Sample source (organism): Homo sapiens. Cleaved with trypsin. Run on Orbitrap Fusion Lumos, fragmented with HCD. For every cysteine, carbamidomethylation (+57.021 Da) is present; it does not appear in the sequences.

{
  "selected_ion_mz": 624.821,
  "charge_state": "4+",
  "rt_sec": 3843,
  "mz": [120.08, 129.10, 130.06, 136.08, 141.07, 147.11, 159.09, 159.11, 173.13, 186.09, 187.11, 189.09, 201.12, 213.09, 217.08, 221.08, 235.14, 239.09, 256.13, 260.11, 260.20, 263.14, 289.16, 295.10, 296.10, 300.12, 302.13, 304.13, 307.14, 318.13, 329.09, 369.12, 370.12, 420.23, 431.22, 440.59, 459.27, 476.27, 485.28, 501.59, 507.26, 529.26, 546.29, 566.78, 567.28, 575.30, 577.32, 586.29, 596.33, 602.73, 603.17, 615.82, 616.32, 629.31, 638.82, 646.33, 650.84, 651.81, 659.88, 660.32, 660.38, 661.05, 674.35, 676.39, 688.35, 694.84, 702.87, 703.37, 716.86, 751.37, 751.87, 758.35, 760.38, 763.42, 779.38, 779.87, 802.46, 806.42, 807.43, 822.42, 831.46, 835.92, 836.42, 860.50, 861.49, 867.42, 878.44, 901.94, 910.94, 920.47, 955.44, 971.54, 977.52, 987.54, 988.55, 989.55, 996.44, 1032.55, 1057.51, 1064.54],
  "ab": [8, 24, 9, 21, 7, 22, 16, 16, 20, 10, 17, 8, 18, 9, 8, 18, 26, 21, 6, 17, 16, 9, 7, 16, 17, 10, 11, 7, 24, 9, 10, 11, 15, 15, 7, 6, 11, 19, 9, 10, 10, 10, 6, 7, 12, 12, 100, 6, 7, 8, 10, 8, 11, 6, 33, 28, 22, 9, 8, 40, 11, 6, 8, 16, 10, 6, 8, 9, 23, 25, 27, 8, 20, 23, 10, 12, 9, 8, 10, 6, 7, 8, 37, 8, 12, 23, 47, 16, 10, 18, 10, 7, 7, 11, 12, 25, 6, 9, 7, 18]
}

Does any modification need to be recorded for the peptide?
No, none.

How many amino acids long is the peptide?
The peptide has 21 residues.

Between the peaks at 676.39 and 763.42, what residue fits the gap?
Taking the difference yields 87.03, in agreement with serine (S), residue mass 87.03.

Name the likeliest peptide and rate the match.
YVKLEDRDNWISVDSVTSEIK
Probability correct: 99%

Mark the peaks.
| m/z | ion |
|---|---|
| 129.10 | y1-H2O |
| 136.08 | imm Y |
| 147.11 | y1 |
| 159.09 | imm W |
| 235.14 | a2 |
| 260.20 | y2 |
| 263.14 | b2 |
| 289.16 | y5++ |
| 300.12 | internal TSE-H2O |
| 302.13 | internal SVD |
| 318.13 | internal TSE |
| 431.22 | y8-NH3++ |
| 476.27 | y4 |
| 507.26 | b12+++ |
| 567.28 | b9++ |
| 577.32 | y5 |
| 651.81 | b10-NH3++ |
| 660.32 | b10++ |
| 676.39 | y6 |
| 716.86 | b11++ |
| 751.37 | b12-H2O++ |
| 751.87 | b12-H2O++ isotope |
| 760.38 | b12++ |
| 763.42 | y7 |
| 867.42 | b14++ |
| 878.44 | y8 |
| 901.94 | b15-H2O++ |
| 910.94 | b15++ |
| 977.52 | y9 |
| 1064.54 | y10 |

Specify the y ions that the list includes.
y1, y2, y4, y5, y6, y7, y8, y9 and y10.

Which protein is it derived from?
Desmoglein-2 (DSG2, Q14126), residues 428 to 448.